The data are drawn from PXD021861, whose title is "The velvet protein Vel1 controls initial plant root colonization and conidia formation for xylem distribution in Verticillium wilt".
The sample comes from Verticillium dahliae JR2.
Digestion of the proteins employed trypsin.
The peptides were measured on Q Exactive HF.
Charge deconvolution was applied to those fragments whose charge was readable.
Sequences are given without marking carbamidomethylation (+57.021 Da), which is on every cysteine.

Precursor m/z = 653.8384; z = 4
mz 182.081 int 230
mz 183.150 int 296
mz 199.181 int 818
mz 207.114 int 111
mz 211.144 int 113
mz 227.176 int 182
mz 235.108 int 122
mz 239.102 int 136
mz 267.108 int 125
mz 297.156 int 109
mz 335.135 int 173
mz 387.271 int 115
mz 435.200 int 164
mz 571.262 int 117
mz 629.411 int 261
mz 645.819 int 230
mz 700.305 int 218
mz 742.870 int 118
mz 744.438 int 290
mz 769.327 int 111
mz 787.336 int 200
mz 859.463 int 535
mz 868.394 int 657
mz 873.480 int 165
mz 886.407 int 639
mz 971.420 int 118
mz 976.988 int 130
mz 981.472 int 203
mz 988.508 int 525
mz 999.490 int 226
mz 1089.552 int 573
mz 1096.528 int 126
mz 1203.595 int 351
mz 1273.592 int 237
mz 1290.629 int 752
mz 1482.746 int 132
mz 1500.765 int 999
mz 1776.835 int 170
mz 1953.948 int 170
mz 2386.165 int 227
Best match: IIGNYVHESVPISNTEDDNKVIR (99%)
Modified residues: none | Elemental formula: C113H182N32O39 | Calculated mass: 2611.3242 Da | Intensity explained: 63% | Backbone bonds with an ion: 11 of 22 | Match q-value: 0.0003 | Protein: serine--tRNA ligase (BJF96_g4712, A0A2J8DV40) | Species: Verticillium dahliae | Residues whose order the peaks leave open: G3-V6, H7-V10, P11-I12, N19-K20, V21-R23
Assigned peaks: y3 at 387.271, y5 at 629.411, y6 at 744.438, y7 at 859.463, y8 at 988.508, y9 at 1089.552, y10 at 1203.595, y11 at 1290.629, y11++ at 645.819, y13 at 1500.765, y17++ at 976.988, y21 at 2386.165, b2 at 227.176, y11-NH3 at 1273.592, y13-H2O at 1482.746, a2 at 199.181, PI-CO internal at 183.150, PI internal at 211.144, HE internal at 267.108, GNY internal at 335.135